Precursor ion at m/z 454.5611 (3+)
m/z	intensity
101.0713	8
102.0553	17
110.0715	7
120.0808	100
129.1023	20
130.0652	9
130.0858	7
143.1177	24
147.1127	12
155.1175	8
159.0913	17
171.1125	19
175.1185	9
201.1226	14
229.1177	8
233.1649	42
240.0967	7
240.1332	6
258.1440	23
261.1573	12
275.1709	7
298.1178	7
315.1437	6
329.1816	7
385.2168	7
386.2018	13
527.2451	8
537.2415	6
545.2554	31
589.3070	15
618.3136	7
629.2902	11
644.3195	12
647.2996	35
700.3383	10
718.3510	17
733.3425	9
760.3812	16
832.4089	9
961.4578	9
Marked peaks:
m/z 147.11: y1
m/z 275.17: y2
m/z 589.31: y4
m/z 718.35: y5
m/z 258.14: b2
m/z 545.26: b5
m/z 644.32: b6
m/z 129.10: y1-18
m/z 130.09: y1-17
m/z 385.22: y3-18
m/z 386.20: y3-17
m/z 700.34: y5-18
m/z 240.13: b2-18
m/z 527.25: b5-18
m/z 101.07: Q immonium
m/z 102.06: E immonium
m/z 159.09: W immonium
Sequence: KESEAVEWQQK (confidence 0.99)
Mods: none
Intensity explained: 37%
Species: Homo sapiens

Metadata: The biological source of the sample is Homo sapiens. Experimental condition: material: tumor tissue; clinical group: adamantinomatous craniopharyngioma. Peptides were generated by digestion with trypsin. Spectra were acquired by HCD fragmentation; the instrument was Q Exactive Plus.